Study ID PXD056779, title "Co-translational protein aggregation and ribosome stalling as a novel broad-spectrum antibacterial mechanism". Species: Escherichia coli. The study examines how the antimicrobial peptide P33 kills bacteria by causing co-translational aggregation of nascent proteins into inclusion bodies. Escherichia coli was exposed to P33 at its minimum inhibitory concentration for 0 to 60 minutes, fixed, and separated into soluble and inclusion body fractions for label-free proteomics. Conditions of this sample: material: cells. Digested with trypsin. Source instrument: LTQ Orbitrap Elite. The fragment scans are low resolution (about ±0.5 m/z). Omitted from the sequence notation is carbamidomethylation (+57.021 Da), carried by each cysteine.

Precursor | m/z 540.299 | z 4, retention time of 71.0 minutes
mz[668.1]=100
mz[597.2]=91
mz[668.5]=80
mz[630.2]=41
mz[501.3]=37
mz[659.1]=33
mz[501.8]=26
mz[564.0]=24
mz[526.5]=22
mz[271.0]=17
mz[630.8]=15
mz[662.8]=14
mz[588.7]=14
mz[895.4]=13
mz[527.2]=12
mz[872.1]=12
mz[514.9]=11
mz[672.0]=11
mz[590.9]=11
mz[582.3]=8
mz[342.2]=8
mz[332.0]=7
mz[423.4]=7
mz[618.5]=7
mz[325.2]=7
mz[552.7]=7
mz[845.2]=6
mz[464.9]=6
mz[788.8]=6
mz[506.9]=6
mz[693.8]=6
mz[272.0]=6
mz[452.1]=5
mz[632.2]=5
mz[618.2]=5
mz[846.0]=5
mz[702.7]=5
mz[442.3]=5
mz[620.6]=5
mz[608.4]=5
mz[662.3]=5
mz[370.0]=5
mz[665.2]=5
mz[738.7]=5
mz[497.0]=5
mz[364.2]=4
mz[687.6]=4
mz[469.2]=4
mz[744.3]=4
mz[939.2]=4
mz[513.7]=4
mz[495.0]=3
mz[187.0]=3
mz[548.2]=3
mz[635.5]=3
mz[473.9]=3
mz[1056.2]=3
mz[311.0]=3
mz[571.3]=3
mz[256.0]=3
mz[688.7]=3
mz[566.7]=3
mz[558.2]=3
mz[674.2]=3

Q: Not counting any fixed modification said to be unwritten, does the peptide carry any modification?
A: Nope.

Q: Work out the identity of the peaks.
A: y3 +YLK (423.4), y11++ (659.1), y14++ +TTG (788.8), y14+++ (526.5), y15+++ +L (564.0), y16++ +V (895.4), y16+++ (597.2), y17+++ +V (630.2), y18+++ +N (668.1), b3 +GVN (271.0), b4 +V (370.0), b5 +V (469.2), b6 +L (582.3)

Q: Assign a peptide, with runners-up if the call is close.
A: GVNVVLTTGRPYAGVHNYLK (99%)

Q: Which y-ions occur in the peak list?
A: y3, y11, y14, y15, y16, y17 and y18.